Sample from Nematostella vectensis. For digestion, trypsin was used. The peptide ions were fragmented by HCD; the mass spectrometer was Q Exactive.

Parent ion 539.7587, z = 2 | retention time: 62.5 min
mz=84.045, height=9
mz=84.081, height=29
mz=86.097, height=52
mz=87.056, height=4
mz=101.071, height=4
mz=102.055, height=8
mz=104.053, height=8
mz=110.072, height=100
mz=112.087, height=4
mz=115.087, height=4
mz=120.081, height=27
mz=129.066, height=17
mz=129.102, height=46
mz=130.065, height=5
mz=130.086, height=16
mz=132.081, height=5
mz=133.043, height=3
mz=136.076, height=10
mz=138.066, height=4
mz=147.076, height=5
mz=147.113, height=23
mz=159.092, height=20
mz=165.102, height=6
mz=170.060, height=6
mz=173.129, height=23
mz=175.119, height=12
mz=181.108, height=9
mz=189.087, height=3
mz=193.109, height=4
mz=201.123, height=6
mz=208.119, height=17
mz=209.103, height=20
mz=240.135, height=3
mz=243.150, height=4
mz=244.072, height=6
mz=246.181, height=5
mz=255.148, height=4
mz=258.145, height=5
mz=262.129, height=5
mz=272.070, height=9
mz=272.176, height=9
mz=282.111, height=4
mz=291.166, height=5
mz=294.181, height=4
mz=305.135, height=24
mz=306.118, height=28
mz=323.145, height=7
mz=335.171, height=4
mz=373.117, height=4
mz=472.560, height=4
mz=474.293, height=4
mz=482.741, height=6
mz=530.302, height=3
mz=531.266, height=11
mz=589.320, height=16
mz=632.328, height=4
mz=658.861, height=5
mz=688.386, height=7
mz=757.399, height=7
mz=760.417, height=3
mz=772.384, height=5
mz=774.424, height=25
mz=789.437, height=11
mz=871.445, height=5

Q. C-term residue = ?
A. That is lysine (K).

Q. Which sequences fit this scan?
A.
- EC[Carbamidomethyl]TVDDLVK (confidence 0.99)

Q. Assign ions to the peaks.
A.
86.097	imm L/I
129.102	y_1-H2O
84.081	imm K-NH3
147.113	y_1
589.320	y_5
130.086	y_1-NH3
789.437	y_7
84.045	imm E-H2O
272.070	b_2-H2O
102.055	a_1
688.386	y_6
246.181	y_2
474.293	y_4
373.117	b_3-H2O
133.043	imm C(cam)

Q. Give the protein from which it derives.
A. DNA damage-binding protein 1 (NEMVEDRAFT_v1g241997, A7S0J1), residues 1140 to 1148 (not unique: other genes encoding it, 1).

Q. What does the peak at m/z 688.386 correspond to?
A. The peak at m/z 688.386 comes from y_6, that is, the last 6 residues (VDDLVK), charge 1+.

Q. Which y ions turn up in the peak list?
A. y1, y2, y4, y5, y6 and y7.

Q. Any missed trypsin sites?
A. No missed sites.